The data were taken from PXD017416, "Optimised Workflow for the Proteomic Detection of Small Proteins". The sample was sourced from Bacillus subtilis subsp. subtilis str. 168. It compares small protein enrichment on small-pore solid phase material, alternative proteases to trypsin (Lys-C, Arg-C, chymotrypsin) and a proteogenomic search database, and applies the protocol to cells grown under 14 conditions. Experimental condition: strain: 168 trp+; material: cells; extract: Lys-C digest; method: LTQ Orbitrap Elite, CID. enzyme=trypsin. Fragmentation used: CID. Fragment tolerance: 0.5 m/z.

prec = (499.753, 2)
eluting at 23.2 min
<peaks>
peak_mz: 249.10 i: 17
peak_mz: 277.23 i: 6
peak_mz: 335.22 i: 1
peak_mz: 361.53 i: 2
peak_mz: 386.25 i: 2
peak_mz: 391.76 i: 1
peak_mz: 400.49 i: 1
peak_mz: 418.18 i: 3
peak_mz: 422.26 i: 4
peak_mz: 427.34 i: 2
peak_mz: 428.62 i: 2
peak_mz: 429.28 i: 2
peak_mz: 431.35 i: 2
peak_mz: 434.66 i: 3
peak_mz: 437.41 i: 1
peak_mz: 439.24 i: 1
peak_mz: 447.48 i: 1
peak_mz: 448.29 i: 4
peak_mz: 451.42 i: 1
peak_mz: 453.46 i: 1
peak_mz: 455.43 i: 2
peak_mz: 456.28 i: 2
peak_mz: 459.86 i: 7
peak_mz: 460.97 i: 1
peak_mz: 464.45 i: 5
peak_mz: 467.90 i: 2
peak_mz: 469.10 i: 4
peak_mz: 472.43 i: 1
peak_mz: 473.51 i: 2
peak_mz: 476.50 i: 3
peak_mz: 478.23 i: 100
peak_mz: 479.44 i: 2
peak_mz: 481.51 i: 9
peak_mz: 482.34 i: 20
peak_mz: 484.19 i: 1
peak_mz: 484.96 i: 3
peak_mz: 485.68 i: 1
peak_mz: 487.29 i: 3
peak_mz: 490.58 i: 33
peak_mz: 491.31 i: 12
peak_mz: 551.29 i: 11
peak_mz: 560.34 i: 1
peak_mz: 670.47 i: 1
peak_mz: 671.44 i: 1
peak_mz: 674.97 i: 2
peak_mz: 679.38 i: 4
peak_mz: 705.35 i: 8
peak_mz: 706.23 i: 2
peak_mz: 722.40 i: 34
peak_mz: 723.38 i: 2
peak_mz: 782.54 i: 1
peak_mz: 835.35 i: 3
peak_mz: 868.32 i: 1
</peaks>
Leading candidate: YIK[Carbamyl]ESGMK
Posterior probability: 0.90
Other contenders: nothing close
Elemental formula: C43H71N11O14S; Calculated mass: 997.4903 Da; Backbone bonds with an ion: 3 of 7; Residues the ladder does not order: Y1-I2, S5-K8
Fragment matches:
249.10,a2
277.23,b2
422.26,y4
448.29,b3
490.58,parent-H2O++
551.29,y5
705.35,y6-NH3
706.23,y6-NH3 M+1
722.40,y6
723.38,y6 M+1